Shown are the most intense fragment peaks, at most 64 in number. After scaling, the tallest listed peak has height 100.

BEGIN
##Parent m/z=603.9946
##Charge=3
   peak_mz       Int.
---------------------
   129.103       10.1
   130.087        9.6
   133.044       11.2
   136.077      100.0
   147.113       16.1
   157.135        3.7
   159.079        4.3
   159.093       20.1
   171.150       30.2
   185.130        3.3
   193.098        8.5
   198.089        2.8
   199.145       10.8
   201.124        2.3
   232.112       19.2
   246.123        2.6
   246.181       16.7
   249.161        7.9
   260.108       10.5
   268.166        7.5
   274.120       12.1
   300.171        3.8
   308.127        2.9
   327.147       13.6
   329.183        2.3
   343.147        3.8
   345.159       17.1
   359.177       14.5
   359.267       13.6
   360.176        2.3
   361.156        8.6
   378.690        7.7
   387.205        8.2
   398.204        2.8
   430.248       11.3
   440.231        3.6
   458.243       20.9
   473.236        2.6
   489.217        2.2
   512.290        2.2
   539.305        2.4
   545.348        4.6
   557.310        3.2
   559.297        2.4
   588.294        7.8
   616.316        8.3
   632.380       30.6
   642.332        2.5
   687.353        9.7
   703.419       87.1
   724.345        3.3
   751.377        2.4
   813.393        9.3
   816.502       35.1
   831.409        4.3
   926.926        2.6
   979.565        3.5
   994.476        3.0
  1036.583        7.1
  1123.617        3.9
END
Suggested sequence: VVC[Carbamidomethyl]VTGASGYIASWLVK
Estimated probability: 70%
Competing matches: VVC[Carbamidomethyl]VTGASGYIASWIVK, probability 25%
Precursor neutral mass: 1808.962 Da
Ion assignments for the leading candidate: 129.10: y1-H2O, 130.09: y1-NH3, 133.04: imm C(cam), 136.08: imm Y, 147.11: y1, 157.14: internal-IA-CO, 159.08: internal-TG, 159.09: imm W, 171.15: a2, 185.13: internal-IA, 199.15: b2, 201.12: internal-VT, 232.11: internal-VC[Carbamidomethyl]-CO, 246.12: internal-SW-CO, 246.18: y2, 260.11: internal-VC[Carbamidomethyl], 274.12: internal-SW, 300.17: internal-WL, 308.13: internal-SGY, 327.15: internal-ASW-H2O, 329.18: internal-VTGA, 343.15: internal-C[Carbamidomethyl]VT-H2O, 345.16: internal-ASW, 359.18: b3, 359.27: y3, 361.16: internal-C[Carbamidomethyl]VT, 387.21: internal-SWL, 430.25: a4, 440.23: b4-H2O, 458.24: b4, 545.35: y4, 559.30: b5, 616.32: b6, 632.38: y5, 687.35: b7, 703.42: y6, 813.39: b9-H2O, 816.50: y7, 831.41: b9, 979.57: y8, 994.48: b10, 1036.58: y9, 1123.62: y10

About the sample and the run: The specimen is from Arabidopsis thaliana. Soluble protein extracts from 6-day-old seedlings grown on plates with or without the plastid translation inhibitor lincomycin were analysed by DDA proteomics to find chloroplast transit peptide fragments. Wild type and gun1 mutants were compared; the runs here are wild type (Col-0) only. The sample: strain: Col-0; genotype: wild type; material: seedlings (cotyledons); treatment: lincomycin; time: 6 days after sowing; extract: soluble protein fraction. The protease here was trypsin. The data come from Q Exactive.